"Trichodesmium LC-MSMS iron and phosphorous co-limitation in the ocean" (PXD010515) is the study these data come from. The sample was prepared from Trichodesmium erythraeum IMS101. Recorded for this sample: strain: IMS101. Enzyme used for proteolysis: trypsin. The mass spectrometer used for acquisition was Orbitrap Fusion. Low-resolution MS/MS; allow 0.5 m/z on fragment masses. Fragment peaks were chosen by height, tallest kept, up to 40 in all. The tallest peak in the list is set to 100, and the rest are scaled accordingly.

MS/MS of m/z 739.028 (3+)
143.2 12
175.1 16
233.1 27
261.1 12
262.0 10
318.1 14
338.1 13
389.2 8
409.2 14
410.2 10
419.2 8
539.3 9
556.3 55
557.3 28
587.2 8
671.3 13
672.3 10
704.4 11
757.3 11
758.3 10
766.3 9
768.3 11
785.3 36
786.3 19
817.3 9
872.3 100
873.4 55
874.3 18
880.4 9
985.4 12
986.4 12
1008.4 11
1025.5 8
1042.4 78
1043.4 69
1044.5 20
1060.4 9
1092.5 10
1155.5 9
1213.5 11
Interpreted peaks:
872.3  y7
1042.4  y9
873.4  y7 iso1
556.3  y4
785.3  y6
233.1  a2
786.3  y6 iso1
175.1  y1
409.2  y3
318.1  b3
671.3  y5
338.1  y2
261.1  b2
985.4  y8 or b10-H2O
704.4  b7
768.3  y6-NH3
539.3  y4-NH3
1155.5  y10
1060.4  b11
817.3  b8
389.2  a4
1025.5  y9-NH3 or y20-H2O²⁺
587.2  b12²⁺
Best hit: FLGVDGDLGEGLGLSNDFAYR
How sure: firm, 99%
Calculated monoisotopic mass: 2214.0593 Da; Backbone bonds with an ion: 13 of 20; Protein match: Extracellular solute-binding protein, family 3 (Tery_1998, Q113S7); Position in protein: 279-299; Organism: Trichodesmium erythraeum; Neutral mass: 2214.062 Da; Order not fixed by the main ion series: F1-L2, V4-D7, G9-G11, G13-L14